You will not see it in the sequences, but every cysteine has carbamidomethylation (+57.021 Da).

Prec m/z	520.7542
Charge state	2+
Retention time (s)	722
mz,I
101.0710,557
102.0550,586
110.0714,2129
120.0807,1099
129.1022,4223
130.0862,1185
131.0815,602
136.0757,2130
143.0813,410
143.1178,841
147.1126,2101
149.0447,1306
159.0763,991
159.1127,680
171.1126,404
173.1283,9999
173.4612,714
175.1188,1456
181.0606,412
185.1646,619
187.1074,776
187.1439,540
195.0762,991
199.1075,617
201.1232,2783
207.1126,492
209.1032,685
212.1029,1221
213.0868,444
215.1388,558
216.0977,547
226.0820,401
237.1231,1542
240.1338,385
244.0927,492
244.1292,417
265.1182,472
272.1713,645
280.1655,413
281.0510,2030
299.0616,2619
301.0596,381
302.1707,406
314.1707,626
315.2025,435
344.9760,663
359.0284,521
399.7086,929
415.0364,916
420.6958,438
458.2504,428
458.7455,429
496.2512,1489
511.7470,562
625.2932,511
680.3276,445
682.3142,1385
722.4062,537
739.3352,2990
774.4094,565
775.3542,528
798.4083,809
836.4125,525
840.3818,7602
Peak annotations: y1 +R 175.1188 | y4 +GTY 496.2512 | y5 +E 625.2932 | y6 +G 682.3142 | y7 +G 739.3352 | y8 +T 840.3818 | y8 2+ 420.6958 | b2 +SI 201.1232 | b3 +T 302.1707 | a2 173.1283 | precursor-H2O 2+ 511.7470 | int(TG-CO) 131.0815 | int(TG) 159.0763 | int(IT-CO) 187.1439 | int(IT) 215.1388 | int(TGG) 216.0977 | int(GGE-H2O) 226.0820 | int(TY-CO) 237.1231 | int(GGE) 244.0927 | int(TY) 265.1182 | Imm-E 102.0550 | Imm-Y 136.0757
Candidate peptides:
  SITGGEGTYR, 99%
PTMs: none; Intensity explained: 51%; Bonds covered: 6 of 9; Observed mass: 1039.494 Da; Order not shown by the fragments: S1-I2, G7-Y9

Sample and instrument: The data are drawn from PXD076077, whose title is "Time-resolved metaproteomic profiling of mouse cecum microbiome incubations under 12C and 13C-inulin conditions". The proteins had been digested by trypsin. Instrument used: Orbitrap Fusion. Fragmentation used: HCD.